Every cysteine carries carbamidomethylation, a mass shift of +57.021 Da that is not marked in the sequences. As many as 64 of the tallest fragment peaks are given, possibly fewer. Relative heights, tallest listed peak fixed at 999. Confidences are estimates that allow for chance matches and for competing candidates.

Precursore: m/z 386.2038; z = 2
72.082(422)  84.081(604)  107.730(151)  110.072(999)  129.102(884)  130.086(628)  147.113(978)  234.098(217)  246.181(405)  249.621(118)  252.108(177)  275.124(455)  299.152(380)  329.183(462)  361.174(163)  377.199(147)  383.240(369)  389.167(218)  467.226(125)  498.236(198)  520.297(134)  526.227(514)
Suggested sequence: GGHHHVK (confidence 99%)
Modified residues: none | Theoretical neutral mass: 770.3936 Da | Share of listed intensity explained: 89% | Bonds covered: 5 of 6 | Source protein: Complex I-B12 (100116085, A0A7M6UDE5) | Position in protein: 2-8 | Neutral mass: 770.393 Da | Stretches of unproven order: none
Fragment assignments: 72.082 (imm(V)) | 84.081 (imm(K-NH3)) | 110.072 (imm(H)) | 129.102 (y1-H2O) | 130.086 (y1-NH3) | 147.113 (y1) | 234.098 (b3-H2O) | 246.181 (y2) | 252.108 (b3) | 275.124 (internal HH) | 329.183 (y5++) | 361.174 (a4) | 377.199 (precursor-H2O++) | 383.240 (y3) | 389.167 (b4) | 520.297 (y4) | 526.227 (b5)

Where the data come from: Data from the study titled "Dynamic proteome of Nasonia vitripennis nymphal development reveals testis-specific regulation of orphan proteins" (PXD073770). Organism of origin: Nasonia vitripennis. The sample was digested using trypsin. Data were collected on Q Exactive HF.